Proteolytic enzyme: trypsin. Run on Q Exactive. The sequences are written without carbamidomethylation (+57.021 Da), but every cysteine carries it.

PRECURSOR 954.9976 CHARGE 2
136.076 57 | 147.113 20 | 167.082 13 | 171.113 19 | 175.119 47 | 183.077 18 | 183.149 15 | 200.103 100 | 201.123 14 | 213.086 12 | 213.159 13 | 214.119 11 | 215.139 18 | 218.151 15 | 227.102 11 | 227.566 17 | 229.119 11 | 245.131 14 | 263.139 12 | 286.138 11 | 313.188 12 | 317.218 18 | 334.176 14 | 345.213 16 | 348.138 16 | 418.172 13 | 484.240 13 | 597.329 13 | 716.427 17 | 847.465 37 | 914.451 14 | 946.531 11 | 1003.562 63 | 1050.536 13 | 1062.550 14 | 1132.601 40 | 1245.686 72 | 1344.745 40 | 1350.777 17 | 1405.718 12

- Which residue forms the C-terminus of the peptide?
  Residue: lysine (K).

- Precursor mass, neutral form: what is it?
  The calculation (m/z − 1.00728) × 2 returns 1907.981 Da.

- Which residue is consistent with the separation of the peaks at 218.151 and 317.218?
  Subtraction gives 99.067, which matches the residue mass of valine (V) (99.068).

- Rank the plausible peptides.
  AQMSFVLEGVMSQALVAK (secure, 99%)

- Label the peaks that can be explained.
  200.103  b2
1245.686  y12
1003.562  y10
1132.601  y11
1344.745  y13
847.465  y8
147.113  y1
171.113  internal VA
317.218  y3
183.077  b2-NH3
716.427  y7
218.151  y2
201.123  y2-NH3
334.176  internal SFV
418.172  b4
213.159  internal VL
313.188  internal QAL
946.531  y9
286.138  internal EGV

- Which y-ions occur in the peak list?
  y1, y2, y3, y7, y8, y9, y10, y11, y12 and y13.

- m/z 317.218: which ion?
  Assignment for m/z 317.218: y3, i.e. the last 3 residues (VAK), charge 1+.

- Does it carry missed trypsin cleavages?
  Missed cleavages: none.